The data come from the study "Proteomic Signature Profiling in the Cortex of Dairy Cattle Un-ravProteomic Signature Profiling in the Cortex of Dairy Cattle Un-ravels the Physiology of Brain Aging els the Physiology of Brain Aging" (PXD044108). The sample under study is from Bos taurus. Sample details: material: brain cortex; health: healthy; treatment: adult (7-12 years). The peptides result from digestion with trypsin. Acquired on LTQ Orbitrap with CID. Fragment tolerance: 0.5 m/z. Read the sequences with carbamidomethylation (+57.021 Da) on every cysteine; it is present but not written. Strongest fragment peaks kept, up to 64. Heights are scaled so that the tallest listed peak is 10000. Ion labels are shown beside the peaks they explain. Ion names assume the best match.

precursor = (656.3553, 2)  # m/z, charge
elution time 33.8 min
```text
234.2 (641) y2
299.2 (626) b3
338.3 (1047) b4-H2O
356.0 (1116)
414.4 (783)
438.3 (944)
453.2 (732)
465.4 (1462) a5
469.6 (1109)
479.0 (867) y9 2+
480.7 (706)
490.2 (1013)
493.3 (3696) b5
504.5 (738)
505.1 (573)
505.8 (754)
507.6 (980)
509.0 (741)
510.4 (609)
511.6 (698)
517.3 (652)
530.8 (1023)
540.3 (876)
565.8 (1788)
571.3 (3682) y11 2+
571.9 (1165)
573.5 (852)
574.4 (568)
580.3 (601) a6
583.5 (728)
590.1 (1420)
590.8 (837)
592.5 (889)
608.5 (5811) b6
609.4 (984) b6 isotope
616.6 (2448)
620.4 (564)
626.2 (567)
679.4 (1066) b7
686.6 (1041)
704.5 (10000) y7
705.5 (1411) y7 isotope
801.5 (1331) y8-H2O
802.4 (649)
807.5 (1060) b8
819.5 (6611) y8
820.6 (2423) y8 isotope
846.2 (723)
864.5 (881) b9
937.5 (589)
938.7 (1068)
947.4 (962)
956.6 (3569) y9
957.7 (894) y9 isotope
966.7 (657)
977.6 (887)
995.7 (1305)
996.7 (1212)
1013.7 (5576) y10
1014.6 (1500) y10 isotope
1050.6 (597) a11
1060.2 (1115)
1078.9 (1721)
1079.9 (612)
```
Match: GLKGHDAQGTLSK (99%)
PTMs: none
Calculated monoisotopic mass: 1310.6943 Da
Precursor mass error: +1.4 ppm
Intensity explained: 59%
Bond coverage: 9 of 12
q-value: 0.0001
Organism: Bos taurus
Observed mass: 1310.696 Da
Stretches of unproven order: G1-L2, T10-L11, S12-K13